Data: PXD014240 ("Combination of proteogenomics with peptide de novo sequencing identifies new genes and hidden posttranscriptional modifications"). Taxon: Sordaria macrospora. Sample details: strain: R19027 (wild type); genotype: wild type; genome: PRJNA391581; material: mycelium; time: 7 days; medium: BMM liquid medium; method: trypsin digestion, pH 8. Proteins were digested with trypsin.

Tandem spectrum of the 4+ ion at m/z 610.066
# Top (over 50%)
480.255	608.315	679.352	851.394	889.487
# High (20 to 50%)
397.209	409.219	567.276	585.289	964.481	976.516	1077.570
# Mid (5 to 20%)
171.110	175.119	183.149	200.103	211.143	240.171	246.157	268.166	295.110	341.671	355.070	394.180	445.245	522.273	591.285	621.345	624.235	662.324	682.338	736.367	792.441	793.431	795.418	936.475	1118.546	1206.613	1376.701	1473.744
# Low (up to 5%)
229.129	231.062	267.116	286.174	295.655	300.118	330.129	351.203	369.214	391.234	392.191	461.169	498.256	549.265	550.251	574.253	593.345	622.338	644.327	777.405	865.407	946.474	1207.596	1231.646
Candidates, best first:
#1 KVYMVDDIPGIETSPLAQAYAR [99%]
Modifications: none | Chemical formula: C109H173N27O34S | Bond coverage: 19 of 21 | Neutral mass: 2436.235 Da
Assignments: 175.12 = y1; 200.10 = internal AQ; 211.14 = b2-NH3; 229.13 = y2-NH3; 231.06 = internal DD; 246.16 = y2; 267.12 = internal YM-CO; 268.17 = internal IPG; 295.11 = internal YM; 330.13 = internal VDD; 369.21 = internal SPLA; 391.23 = b3; 392.19 = y3-NH3; 394.18 = internal VYM; 397.21 = internal PGIE; 409.22 = y3; 445.25 = y8^2+; 461.17 = internal MVDD; 480.26 = y4; 498.26 = internal PGIET; 522.27 = b4; 585.29 = internal PGIETS; 591.29 = y5-NH3; 593.35 = a5; 608.32 = y5; 621.35 = b5; 662.32 = y6-NH3; 679.35 = y6; 736.37 = b6; 792.44 = y7; 851.39 = b7; 889.49 = y8; 946.47 = b8-H2O; 964.48 = b8; 976.52 = y9; 1077.57 = y10; 1118.55 = b10; 1206.61 = y11; 1231.65 = b11; 1376.70 = y13